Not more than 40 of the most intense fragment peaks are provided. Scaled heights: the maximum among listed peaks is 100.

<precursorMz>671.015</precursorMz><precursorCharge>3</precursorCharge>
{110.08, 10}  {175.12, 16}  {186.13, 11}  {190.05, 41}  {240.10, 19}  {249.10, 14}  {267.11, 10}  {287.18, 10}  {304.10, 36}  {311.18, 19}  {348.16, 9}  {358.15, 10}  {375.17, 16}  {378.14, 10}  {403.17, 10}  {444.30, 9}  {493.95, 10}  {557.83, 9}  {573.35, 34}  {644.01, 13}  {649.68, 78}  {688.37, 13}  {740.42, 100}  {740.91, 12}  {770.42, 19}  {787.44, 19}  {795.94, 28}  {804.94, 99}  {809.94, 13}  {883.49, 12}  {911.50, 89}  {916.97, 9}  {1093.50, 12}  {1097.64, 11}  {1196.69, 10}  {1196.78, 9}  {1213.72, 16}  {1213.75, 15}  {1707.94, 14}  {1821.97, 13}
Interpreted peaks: 444.30 (y3+); 573.35 (y4+); 287.18 (y4++); 688.37 (y5+); 787.44 (y6+); 557.83 (y9++); 1213.72 (y10+); 740.42 (y12++); 804.94 (y13++); 1707.94 (y14+); 1821.97 (y15+); 911.50 (y15++); 190.05 (b1+); 304.10 (b2+); 403.17 (b3+); 770.42 (y6-NH3+); 883.49 (y7-NH3+); 1097.64 (y9-NH3+); 1196.69 (y10-NH3+); 795.94 (y13-H2O++); 1093.50 (b9-H2O+); 375.17 (a3+); 649.68 (precursor-CH4SO+++); 249.10 (internal EH-H2O); 267.11 (internal EH)
Call: (ac)-M(ox)NVEHEVTLLVDEIRR
Reliability: 99%
Modifications: acetylation on the N-terminus and oxidation on M1
Intensity explained: 80%
Bond coverage: 10 of 15
Precursor neutral mass: 2010.023 Da
Residues whose order the peaks leave open: H5-E6, T8-L10, I14-R16

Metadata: The analysed material came from Cyprinus carpio. Experimental condition: material: skin mucus; treatment: non-exposed control; group: non-exposed control. Proteolysis: trypsin. The mass spectrometer used for acquisition was TripleTOF 5600.